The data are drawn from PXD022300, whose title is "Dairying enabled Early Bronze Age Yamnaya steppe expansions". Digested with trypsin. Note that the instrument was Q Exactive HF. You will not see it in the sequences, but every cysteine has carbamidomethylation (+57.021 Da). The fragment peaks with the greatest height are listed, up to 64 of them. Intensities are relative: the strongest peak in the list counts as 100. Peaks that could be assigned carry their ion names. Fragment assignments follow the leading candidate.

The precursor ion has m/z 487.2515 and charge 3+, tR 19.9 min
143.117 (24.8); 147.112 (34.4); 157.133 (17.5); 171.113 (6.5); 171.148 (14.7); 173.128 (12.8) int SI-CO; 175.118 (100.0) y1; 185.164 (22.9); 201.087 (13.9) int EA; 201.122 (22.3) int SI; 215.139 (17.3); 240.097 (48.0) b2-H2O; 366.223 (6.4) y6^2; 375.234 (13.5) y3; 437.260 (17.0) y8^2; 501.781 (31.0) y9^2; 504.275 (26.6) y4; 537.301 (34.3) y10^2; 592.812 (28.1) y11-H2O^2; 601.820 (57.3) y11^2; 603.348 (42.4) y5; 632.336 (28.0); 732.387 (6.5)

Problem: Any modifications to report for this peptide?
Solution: None.

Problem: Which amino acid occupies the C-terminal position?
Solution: Arginine [R].

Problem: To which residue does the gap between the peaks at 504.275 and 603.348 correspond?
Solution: The two peaks differ by 99.073; this matches valine (V), residue mass 99.068.

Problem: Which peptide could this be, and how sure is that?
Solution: EQEAEAAKVESIR
How sure: 99%